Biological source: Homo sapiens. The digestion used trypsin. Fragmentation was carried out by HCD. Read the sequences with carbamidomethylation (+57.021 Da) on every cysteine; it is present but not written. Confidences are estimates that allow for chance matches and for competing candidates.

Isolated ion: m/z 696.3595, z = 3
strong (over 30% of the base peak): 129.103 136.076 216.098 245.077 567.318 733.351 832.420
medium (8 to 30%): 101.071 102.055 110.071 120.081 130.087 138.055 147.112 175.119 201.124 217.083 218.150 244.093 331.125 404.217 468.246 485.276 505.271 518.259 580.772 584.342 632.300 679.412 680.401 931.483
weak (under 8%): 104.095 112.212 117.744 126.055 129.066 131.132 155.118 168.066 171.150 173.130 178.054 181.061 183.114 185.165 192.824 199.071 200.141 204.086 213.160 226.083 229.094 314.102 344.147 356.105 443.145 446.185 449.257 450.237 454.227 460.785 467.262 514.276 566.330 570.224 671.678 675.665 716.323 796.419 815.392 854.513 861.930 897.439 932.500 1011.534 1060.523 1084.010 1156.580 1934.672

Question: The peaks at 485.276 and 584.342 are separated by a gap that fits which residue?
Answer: The residue mass of valine (V) is 99.068, which matches the gap of 99.066.

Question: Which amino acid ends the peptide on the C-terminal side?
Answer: It is lysine (K).

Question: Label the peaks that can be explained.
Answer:
- 147.11: y1 +K
- 218.15: y2 +A
- 404.22: y4 +GE
- 518.26: y5 +N
- 632.30: y6 +N
- 733.35: y7 +T
- 832.42: y8 +V
- 931.48: y9 +V
- 1060.52: y10 +E
- 244.09: b2 +QD
- 485.28: b4 +KI
- 584.34: b5 +V
- 514.28: b9^2+
- 1156.58: b10 +E
- 129.10: y1-H2O
- 130.09: y1-NH3
- 200.14: y2-H2O
- 201.12: y2-NH3
- 716.32: y7-NH3
- 815.39: y8-NH3
- 226.08: b2-H2O
- 467.26: b4-H2O
- 468.25: b4-NH3
- 566.33: b5-H2O
- 567.32: b5-NH3
- 679.41: b6-H2O
- 680.40: b6-NH3
- 505.27: b9-H2O^2+
- 861.93: b16-H2O^2+
- 101.07: a1
- 216.10: a2
- 185.17: int. IV-CO
- 213.16: int. IV
- 217.08: int. DE-CO
- 229.09: int. NN
- 245.08: int. DE
- 331.13: int. SQD
- 344.15: int. DEV
- 102.06: imm. E

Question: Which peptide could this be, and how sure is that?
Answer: QDKIVISQDEVVTNNGEAK [99%]